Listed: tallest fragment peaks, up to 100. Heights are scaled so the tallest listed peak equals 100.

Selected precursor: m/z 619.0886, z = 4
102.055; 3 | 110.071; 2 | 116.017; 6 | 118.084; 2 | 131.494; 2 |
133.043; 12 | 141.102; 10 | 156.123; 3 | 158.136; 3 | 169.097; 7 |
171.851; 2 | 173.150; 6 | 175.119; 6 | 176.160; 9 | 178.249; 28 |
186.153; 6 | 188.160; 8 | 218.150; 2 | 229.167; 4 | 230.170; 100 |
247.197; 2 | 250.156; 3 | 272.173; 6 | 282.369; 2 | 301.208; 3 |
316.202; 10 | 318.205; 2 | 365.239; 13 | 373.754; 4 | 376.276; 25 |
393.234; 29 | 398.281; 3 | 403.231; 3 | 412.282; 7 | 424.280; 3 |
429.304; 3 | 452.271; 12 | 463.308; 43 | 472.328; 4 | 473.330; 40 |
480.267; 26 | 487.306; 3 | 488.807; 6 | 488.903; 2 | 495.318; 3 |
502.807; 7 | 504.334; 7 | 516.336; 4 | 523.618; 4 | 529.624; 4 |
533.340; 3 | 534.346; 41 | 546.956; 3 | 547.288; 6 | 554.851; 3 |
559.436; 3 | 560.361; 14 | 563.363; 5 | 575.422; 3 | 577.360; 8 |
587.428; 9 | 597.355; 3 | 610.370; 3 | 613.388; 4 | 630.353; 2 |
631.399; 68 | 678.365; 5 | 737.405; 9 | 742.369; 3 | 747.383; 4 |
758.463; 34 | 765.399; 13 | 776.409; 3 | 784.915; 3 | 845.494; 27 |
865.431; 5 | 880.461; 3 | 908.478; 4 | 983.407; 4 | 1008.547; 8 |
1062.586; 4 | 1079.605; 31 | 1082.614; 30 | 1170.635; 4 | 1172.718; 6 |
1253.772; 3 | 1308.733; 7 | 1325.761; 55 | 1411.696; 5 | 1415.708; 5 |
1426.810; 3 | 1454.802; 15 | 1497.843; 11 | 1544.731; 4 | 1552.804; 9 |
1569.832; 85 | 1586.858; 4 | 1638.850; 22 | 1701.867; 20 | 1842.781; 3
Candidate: (tmt)-K(tmt)PRPSEGDEDC(cam)LPASK(tmt)
Confidence: confident
Modified residues: a TMT 6/10/11-plex tag on the N-terminus, a TMT 6/10/11-plex tag on K1, carbamidomethylation on C11 and a TMT 6/10/11-plex tag on K16
Elemental formula: C97[13C]12H180N25[15N]3O34S
Precursor mass error: +0.1 ppm
Backbone bonds with an ion: 10 of 15
Organism: Homo sapiens
Neutral mass: 2472.325 Da
Peaks accounted for: {"376.276": "y1", "463.308": "y2", "534.346": "y3", "631.399": "y4", "316.202": "y4^2+", "587.428": "b1", "577.360": "b6^2+", "1325.761": "b8", "1454.802": "b9", "1569.832": "b10", "865.431": "b11^2+", "516.336": "y3-H2O", "613.388": "y4-H2O", "412.282": "b3-NH3^2+", "597.355": "b7-NH3^2+", "1308.733": "b8-NH3", "1552.804": "b10-NH3", "776.409": "b10-H2O^2+", "559.436": "a1", "1426.810": "a9", "102.055": "imm. E", "133.043": "imm. C(cam)", "230.170": "whole tag"}

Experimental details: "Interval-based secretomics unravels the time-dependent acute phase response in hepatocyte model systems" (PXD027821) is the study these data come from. Sample from Homo sapiens. Conditions of this sample: material: secretome (cell culture supernatant). Protein cleavage by trypsin. What were the spectra measured on? Q Exactive.